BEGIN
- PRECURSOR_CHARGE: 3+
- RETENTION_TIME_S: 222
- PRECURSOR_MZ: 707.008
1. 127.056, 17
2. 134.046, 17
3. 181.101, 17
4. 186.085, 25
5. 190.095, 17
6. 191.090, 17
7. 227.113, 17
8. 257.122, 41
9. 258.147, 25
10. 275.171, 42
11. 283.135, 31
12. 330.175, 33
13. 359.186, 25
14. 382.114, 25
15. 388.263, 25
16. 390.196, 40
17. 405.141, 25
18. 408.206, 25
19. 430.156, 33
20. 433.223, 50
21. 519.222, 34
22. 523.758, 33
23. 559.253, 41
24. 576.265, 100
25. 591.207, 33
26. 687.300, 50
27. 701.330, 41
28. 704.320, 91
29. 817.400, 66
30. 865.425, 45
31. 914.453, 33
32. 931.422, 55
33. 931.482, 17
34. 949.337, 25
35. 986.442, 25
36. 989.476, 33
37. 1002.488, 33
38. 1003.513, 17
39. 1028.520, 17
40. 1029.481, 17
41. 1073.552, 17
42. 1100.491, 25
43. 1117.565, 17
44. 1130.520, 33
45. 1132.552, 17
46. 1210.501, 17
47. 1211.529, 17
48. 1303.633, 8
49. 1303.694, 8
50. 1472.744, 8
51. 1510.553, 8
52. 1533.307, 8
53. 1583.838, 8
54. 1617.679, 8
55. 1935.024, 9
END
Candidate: AGISNM[+15.9949]TGLQGAANIQGEDQK
Confidence: 0.90
Modified residues: oxidation on M6
Elemental formula: C85H143N27O34S
Theoretical neutral mass: 2118.0011 Da
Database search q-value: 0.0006
Identified fragments:
257.122: internal QGA
258.147: y2-NH3
275.171: y2
390.196: y3
430.156: internal QGED
576.265: y5
687.300: y6-NH3
701.330: p-NH3+++
704.320: y6
817.400: y7
989.476: b10
1002.488: y9
1029.481: b11-NH3
1100.491: b12-NH3

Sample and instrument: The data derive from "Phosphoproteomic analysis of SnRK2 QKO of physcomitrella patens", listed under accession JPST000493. Experimental condition: organism: Physcomitrella patens. The sample was digested using trypsin. MS instrument: TripleTOF 5600.